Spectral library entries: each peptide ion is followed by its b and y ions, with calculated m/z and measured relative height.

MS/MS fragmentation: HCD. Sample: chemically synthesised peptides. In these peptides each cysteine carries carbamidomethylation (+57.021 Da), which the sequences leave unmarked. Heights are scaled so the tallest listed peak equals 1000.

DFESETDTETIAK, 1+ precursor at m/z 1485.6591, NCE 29
	218.150,"180" y2
	263.103,"110" b2
	331.234,"112" y3
	392.145,"228" b3
	432.282,"791" y4
	479.177,"141" b4
	561.324,"405" y5
	608.220,"247" b5
	662.372,"1000" y6
	709.268,"318" b6
	777.399,"286" y7
	824.294,"356" b7
	878.447,"408" y8
	925.342,"545" b8
	1007.489,"128" y9
	1054.385,"277" b9
	1094.521,"355" y10
	1155.432,"442" b10
	1223.564,"128" y11
	1268.516,"112" b11
	1339.554,"135" b12
	1370.632,"299" y12

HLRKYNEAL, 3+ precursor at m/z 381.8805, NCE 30
	132.102,"848" y1
	203.139,"122" y2
	251.150,"285" b2
	268.177,"29" b4²⁺
	332.182,"57" y3
	349.708,"109" b5²⁺
	406.730,"513" b6²⁺
	471.251,"808" b7²⁺
	506.770,"1000" b8²⁺
	535.346,"37" b4
	698.410,"58" b5
	812.453,"51" b6

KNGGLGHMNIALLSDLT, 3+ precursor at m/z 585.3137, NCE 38
	120.066,"504" y1
	233.150,"84" y2
	243.145,"34" b2
	332.680,"68" b7²⁺
	398.200,"80" b8²⁺
	455.222,"683" b9²⁺
	470.272,"29" b5
	511.764,"582" b10²⁺
	527.294,"46" b6
	547.282,"1000" b11²⁺
	548.293,"94" y5
	603.824,"433" b12²⁺
	660.366,"39" b13²⁺
	664.353,"97" b7
	795.393,"72" b8
	909.436,"74" b9
	1022.520,"43" b10
	1093.557,"112" b11
	1206.641,"49" b12